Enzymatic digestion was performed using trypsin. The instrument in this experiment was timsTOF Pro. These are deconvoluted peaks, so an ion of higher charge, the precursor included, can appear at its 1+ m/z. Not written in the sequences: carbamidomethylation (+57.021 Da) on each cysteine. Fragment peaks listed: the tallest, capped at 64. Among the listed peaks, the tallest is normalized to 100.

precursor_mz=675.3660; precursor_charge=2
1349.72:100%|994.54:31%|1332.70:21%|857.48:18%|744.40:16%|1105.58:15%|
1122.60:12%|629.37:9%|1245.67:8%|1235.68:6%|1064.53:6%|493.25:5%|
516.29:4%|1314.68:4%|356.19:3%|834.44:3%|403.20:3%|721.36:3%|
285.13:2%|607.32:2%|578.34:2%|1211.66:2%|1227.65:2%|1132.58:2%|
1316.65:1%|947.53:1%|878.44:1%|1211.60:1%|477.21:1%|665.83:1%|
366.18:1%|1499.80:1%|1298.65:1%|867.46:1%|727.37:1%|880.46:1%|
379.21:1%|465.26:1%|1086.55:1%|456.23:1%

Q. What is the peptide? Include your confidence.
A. INQHLDTKQPR
Chance of being right: 0.99
Not ruled out: none close

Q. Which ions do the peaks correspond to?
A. 356.19 = b(3), 366.18 = internal HLD, 379.21 = internal QHL, 465.26 = a(4), 493.25 = b(4), 629.37 = y(5), 721.36 = b(6), 727.37 = y(6)-NH3, 744.40 = y(6), 857.48 = y(7), 994.54 = y(8), 1105.58 = y(9)-NH3, 1122.60 = y(9), 1349.72 = precursor

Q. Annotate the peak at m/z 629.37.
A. The ion at m/z 629.37 is y(5), corresponding to the last 5 residues (TKQPR), charge 1+.

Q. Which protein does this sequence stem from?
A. Myosin, heavy polypeptide 1, skeletal muscle, adult (Myh1, B2RWX0), residues 446 to 456.

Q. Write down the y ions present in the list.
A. y5, y6, y7, y8 and y9.

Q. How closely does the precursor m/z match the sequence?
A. Since the calculated m/z is 675.3678, the error works out to -2.7 ppm.